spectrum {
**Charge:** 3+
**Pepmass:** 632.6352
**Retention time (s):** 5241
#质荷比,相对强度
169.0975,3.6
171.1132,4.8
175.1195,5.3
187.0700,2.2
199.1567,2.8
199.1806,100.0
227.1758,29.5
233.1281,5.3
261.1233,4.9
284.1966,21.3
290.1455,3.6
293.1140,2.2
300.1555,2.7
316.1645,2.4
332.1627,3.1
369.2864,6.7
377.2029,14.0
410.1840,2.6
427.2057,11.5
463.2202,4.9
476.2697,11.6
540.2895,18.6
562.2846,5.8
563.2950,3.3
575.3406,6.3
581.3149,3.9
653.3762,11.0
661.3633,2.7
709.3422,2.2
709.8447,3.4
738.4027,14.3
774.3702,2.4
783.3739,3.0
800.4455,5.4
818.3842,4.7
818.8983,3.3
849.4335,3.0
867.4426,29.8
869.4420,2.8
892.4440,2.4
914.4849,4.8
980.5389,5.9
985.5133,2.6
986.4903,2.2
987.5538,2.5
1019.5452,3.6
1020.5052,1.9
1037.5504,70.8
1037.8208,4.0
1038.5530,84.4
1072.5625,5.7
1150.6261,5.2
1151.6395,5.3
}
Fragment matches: y1 = 175.1195, a2 = 233.1281, b2 = 261.1233, y2 = 290.1455, b3 = 332.1627, y3-NH3 = 410.1840, y3 = 427.2057, y4 = 540.2895, y5 = 653.3762, y12²⁺ = 709.3422, y12²⁺ 13C = 709.8447, y13-NH3²⁺ = 774.3702, y6 = 800.4455, y14²⁺ = 818.3842, y7 = 914.4849, y8 = 985.5133, y9 = 1072.5625
Top hit: YPAFSEESANFLIHDR, 99%
Chemical formula: C86H122N22O27 | Calculated mass: 1894.8850 Da | Matched intensity: 17% | Backbone bonds with an ion: 12 of 15 | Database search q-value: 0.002 | Source protein: Cyclase (RvY_04109-1, A0A1D1UZR9) | Residues: 181-196 | Neutral mass: 1894.884 Da
Likely also present: LIGIEYVVTEK, charge 2, m/z 632.36; its peaks: b2 = 227.1758, b3 = 284.1966, y3 = 377.2029, y4 = 476.2697, y5 = 575.3406, y6 = 738.4027, y7 = 867.4426, y9 = 1037.5504

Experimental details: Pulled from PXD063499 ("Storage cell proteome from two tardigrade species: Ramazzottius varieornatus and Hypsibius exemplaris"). Species listed for the study: Ramazzottius varieornatus and Hypsibius exemplaris. Recorded for this sample: material: storage cells; treatment: starved 48 h. Enzyme: trypsin. The peptide ions were fragmented by HCD; the mass spectrometer was Orbitrap Exploris 480.